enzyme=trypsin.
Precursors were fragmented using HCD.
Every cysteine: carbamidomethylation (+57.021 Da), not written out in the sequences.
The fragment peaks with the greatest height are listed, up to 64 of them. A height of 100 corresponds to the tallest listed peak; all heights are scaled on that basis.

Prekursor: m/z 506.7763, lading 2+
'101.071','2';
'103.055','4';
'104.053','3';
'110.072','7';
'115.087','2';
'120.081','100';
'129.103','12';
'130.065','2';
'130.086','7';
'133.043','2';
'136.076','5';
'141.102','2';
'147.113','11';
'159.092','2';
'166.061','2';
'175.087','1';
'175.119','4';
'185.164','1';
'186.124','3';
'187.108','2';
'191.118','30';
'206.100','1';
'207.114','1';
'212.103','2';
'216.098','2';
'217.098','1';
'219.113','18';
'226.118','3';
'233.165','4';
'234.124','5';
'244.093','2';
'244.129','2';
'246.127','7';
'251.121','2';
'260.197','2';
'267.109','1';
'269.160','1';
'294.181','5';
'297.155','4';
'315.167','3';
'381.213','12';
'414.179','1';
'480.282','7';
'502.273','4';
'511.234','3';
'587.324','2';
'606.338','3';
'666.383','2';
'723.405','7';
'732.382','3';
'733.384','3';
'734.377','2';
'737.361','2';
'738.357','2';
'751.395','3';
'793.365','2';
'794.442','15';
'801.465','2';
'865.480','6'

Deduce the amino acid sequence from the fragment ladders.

Charge 2+ and m/z 506.7763 put the neutral mass of the precursor at 1011.538 Da.

In the y series, reading runs from the C-terminus and begins at water plus a proton (19.018):
y1 147.113: +128.095 = K
y2 294.181: +147.068 = F
y3 381.213: +87.032 = S
y4 480.282: +99.069 = V
y6 666.383: +186.101 = perhaps S + V (order unknown)
y7 723.405: +57.022 = G
y8 794.442: +71.037 = A
y9 865.480: +71.038 = A
Mass difference, last y ion to MH+: 147.07 = F

These steps get as far as FAAG[186.101]VSFK, leaving the gaps open.

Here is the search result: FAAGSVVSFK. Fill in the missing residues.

186.101: SV, 186.100 by calculation
Calculated mass 1011.539 Da; observed 1011.538 Da.

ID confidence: almost certain, 99%
Ion assignments: 120.081 imm. F | 191.118 a(2) | 219.113 b(2) | 794.442 y(8) | 381.213 y(3) | 129.103 y(1)-H2O | 147.113 y(1) | 130.086 y(1)-NH3 | 480.282 y(4) | 723.405 y(7) | 865.480 y(9) | 294.181 y(2) | 226.118 internal GSV-H2O | 315.167 internal AGSV | 187.108 internal SV | 666.383 y(6) | 216.098 internal AGS | 244.129 internal GSV